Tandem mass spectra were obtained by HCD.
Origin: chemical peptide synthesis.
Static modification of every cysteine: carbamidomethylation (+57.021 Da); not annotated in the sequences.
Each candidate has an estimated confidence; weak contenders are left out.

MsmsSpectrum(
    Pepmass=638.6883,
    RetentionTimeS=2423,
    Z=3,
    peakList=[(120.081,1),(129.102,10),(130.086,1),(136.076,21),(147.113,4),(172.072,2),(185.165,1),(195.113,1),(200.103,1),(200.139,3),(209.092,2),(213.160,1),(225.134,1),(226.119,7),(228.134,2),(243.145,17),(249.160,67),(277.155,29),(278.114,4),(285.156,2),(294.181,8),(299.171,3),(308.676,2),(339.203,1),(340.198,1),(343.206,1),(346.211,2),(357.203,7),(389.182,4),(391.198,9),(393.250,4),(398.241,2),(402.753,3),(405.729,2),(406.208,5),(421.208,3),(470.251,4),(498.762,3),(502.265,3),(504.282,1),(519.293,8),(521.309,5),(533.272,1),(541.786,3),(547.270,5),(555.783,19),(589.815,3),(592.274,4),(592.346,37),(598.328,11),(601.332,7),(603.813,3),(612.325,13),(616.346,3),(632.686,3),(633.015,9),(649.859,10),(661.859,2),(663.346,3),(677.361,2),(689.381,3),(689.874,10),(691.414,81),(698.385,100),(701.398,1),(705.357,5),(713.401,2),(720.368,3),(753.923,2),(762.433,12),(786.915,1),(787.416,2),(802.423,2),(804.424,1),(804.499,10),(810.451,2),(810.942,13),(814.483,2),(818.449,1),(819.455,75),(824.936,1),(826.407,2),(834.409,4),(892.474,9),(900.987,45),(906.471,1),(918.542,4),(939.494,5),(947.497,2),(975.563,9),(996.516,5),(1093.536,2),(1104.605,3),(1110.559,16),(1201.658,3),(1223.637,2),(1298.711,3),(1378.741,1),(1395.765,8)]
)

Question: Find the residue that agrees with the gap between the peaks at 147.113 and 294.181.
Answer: A difference of 147.068 is observed; it matches phenylalanine (F), residue mass 147.068.

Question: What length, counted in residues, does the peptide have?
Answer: Number of residues: 17.

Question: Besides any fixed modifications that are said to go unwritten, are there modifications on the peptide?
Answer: No modification to report.

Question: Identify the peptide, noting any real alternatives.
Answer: IYNKPPPEGNIVAQVFK
Assignment confidence: confident

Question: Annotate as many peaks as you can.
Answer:
- 120.081: imm(F)
- 129.102: y1-H2O
- 130.086: y1-NH3
- 136.076: imm(Y)
- 147.113: y1
- 172.072: int. GN
- 185.165: int. IV-CO
- 195.113: int. PP
- 200.103: int. AQ
- 200.139: int. NI-CO
- 213.160: int. IV
- 228.134: int. NI
- 243.145: int. NK
- 249.160: a2
- 277.155: b2
- 278.114: int. YN
- 285.156: int. GNI
- 294.181: y2
- 299.171: int. VAQ
- 308.676: b5^2
- 340.198: int. NKP
- 346.211: y6^2
- 357.203: b6^2
- 391.198: b3
- 393.250: y3
- 398.241: int. NIVA
- 402.753: y7^2
- 405.729: b7^2
- 406.208: int. YNK
- 421.208: int. PPPE
- 470.251: b8^2
- 498.762: b9^2
- 502.265: b4-NH3
- 504.282: y4-NH3
- 519.293: b4
- 521.309: y4
- 547.270: b10-NH3^2
- 555.783: b10^2
- 592.274: int. PPPEGN
- 592.346: y5
- 601.332: y11^2
- 603.813: b11-NH3^2
- 612.325: b11^2
- 616.346: b5
- 632.686: precursor-H2O^3
- 633.015: precursor-NH3^3
- 649.859: y12^2
- 661.859: b12^2
- 689.381: y13-H2O^2
- 689.874: y13-NH3^2
- 691.414: y6
- 698.385: y13^2
- 713.401: b6
- 753.923: y14-NH3^2
- 762.433: y14^2
- 802.423: b15-NH3^2
- 804.499: y7
- 810.451: b7
- 810.942: b15^2
- 819.455: y15^2
- 892.474: y16-NH3^2
- 900.987: y16^2
- 918.542: y8
- 939.494: b8
- 975.563: y9
- 996.516: b9
- 1093.536: b10-NH3
- 1104.605: y10
- 1110.559: b10
- 1201.658: y11
- 1223.637: b11
- 1298.711: y12
- 1378.741: y13-NH3
- 1395.765: y13